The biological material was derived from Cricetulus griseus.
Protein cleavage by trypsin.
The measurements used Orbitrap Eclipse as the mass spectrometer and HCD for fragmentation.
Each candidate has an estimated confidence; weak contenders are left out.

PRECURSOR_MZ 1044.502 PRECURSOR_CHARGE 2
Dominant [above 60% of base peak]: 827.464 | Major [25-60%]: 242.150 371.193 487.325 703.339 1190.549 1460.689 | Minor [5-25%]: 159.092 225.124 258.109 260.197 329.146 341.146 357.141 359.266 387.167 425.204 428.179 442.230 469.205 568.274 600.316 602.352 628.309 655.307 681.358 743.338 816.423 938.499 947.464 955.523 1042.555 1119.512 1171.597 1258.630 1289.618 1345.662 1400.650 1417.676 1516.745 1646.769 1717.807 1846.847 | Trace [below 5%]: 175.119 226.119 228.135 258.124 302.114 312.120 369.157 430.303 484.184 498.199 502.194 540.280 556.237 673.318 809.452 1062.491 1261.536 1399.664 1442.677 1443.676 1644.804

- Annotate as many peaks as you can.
  260.197 [y(2) +LK]; 359.266 [y(3) +V]; 430.303 [y(4) +A]; 487.325 [y(5) +G]; 602.352 [y(6) +D]; 827.464 [y(8) +PQ]; 955.523 [y(9) +Q]; 1042.555 [y(10) +S]; 1171.597 [y(11) +E]; 1258.630 [y(12) +S]; 1345.662 [y(13) +S]; 1460.689 [y(14) +D]; 1646.769 [y(15) +W]; 1717.807 [y(16) +A]; 1846.847 [y(17) +E]; 242.150 [b(2) +LQ]; 371.193 [b(3) +E]; 442.230 [b(4) +A]; 628.309 [b(5) +W]; 743.338 [b(6) +D]; 1261.536 [b(11)]; 809.452 [y(8)-H2O]; 938.499 [y(9)-NH3]; 1442.677 [y(14)-H2O]; 225.124 [b(2)-NH3]; 425.204 [b(4)-NH3]; 600.316 [a(5)]; 226.119 [internal-QP]; 228.135 [internal-GAV]; 258.109 [internal-QE]; 258.124 [internal-AW]; 302.114 [internal-WD]; 329.146 [internal-QEA]; 341.146 [internal-PQD]; 369.157 [internal-EAW-H2O]; 387.167 [internal-EAW]; 469.205 [internal-QPQD]; 502.194 [internal-EAWD]; 568.274 [internal-PQDGAV]; 159.092 [immonium W]; 1443.676 [y(14)-H2O isotope]

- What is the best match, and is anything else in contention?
  LQEAWDSSESQPQDGAVLK - almost certain

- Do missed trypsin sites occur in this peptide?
  It has none.

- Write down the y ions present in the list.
  y2, y3, y4, y5, y6, y8, y9, y10, y11, y12, y13, y14, y15, y16 and y17.

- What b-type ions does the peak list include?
  b2, b3, b4, b5, b6 and b11.

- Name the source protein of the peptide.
  ATP-dependent RNA helicase (Ddx18, A0A8C2LTA7), residues 27 to 45.